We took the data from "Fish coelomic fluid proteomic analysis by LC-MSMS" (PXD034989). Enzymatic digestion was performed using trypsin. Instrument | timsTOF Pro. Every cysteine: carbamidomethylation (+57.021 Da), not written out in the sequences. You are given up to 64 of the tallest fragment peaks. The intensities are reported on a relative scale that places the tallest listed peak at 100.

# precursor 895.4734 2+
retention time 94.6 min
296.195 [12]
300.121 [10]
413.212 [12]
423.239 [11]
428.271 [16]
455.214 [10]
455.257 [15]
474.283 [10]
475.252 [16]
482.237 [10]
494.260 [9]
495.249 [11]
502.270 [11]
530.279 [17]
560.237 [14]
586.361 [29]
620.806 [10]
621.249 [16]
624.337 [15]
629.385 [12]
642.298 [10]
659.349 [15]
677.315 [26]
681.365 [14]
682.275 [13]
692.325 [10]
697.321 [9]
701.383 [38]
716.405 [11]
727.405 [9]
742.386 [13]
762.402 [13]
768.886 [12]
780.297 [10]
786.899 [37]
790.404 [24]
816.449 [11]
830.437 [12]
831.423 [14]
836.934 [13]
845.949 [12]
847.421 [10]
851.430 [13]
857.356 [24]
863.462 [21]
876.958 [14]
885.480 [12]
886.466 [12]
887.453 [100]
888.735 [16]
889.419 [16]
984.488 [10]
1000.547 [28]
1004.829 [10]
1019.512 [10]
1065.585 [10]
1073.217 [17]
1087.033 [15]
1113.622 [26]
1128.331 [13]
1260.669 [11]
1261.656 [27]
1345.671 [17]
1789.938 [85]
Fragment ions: y5 = 586.361, y6 = 701.383, y7 = 830.437, y8 = 887.453, y9 = 1000.547, y10 = 1113.622, y11 = 1260.669, b5 = 530.279, b6 = 677.315, b7 = 790.404, b3-H2O = 300.121, b8-H2O = 885.480, a7 = 762.402, precursor-H2O²⁺ = 886.466, precursor = 1789.938
Match: TTDIVM[Oxidation]ILGEDLGQLR
How sure: probable
Other contenders: -
PTMs: oxidation on M6 | Molecular formula: C76H132N20O27S | Intensity explained: 40% | Bond coverage: 7 of 15 | Precursor neutral mass: 1788.932 Da | Stretches of unproven order: T1-V5, L12-R16